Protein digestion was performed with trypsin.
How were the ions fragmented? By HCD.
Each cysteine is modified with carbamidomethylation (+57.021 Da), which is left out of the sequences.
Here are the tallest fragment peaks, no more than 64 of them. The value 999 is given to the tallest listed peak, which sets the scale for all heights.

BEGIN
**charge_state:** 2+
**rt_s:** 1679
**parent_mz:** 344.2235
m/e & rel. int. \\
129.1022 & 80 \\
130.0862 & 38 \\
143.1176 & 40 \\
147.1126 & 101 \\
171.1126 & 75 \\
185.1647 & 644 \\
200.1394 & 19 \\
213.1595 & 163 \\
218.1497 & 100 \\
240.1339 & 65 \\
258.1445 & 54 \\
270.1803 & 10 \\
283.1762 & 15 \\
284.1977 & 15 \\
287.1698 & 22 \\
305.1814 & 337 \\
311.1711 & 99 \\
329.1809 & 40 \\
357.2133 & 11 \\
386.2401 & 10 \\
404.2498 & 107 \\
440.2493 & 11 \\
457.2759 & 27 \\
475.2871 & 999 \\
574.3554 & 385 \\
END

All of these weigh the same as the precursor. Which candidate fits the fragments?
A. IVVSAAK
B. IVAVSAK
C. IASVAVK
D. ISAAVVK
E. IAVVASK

B, namely IVAVSAK. Matching b and y ions: 5 for A, 8 for B, 2 for C, 2 for D and 5 for E.

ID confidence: 99%
Identified fragments:
y1-H2O 129.10
y1-NH3 130.09
int(VA-CO) 143.12
y1 147.11
int(VA) 171.11
a2 185.16
y2-H2O 200.14
b2 213.16
y2 218.15
int(AVS-H2O) 240.13
int(AVS) 258.14
int(VAV) 270.18
b3 284.20
y3-H2O 287.17
y3 305.18
int(AVSA) 329.18
int(VAVS) 357.21
y4-H2O 386.24
y4 404.25
y5-H2O 457.28
y5 475.29
y6 574.36